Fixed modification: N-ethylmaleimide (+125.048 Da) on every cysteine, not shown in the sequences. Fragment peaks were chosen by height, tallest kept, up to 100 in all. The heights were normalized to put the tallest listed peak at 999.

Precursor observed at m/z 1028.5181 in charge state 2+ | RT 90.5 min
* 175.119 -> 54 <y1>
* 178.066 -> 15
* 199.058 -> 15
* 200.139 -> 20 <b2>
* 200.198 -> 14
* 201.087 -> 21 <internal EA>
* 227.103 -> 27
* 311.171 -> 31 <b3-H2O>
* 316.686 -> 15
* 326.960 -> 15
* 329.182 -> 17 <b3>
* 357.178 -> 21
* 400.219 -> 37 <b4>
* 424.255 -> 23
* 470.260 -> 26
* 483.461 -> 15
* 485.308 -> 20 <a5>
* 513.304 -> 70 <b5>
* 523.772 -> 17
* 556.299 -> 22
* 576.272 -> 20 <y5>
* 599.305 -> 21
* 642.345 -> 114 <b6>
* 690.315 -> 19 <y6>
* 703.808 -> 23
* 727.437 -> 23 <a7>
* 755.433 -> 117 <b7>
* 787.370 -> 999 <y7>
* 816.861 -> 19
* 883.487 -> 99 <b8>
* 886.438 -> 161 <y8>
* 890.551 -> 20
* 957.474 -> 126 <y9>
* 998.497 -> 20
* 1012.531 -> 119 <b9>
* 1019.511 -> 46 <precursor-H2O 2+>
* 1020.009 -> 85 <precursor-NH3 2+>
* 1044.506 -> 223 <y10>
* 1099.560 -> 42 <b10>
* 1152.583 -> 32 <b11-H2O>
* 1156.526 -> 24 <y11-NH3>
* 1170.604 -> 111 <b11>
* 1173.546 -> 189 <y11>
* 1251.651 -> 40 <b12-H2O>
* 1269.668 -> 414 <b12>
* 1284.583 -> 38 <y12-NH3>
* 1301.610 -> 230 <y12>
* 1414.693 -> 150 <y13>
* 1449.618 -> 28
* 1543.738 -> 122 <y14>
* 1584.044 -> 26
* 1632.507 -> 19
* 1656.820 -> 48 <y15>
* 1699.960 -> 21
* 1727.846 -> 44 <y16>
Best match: AKEALELQESAVPNNSAER (confident)
Theoretical neutral mass: 2055.0233 Da | Precursor mass error: -0.8 ppm | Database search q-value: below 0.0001 | From protein: Dynein heavy chain, cytoplasmic (Dhc64C, P37276) | Organism: Drosophila melanogaster | Precursor neutral mass: 2055.022 Da

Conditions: Sample origin: Drosophila melanogaster. Sample details: strain: S2R+; material: cells; genotype: control knockdown (lacZ dsRNA). The peptides result from digestion with trypsin. The peptide ions were fragmented by HCD; the mass spectrometer was Q Exactive Plus.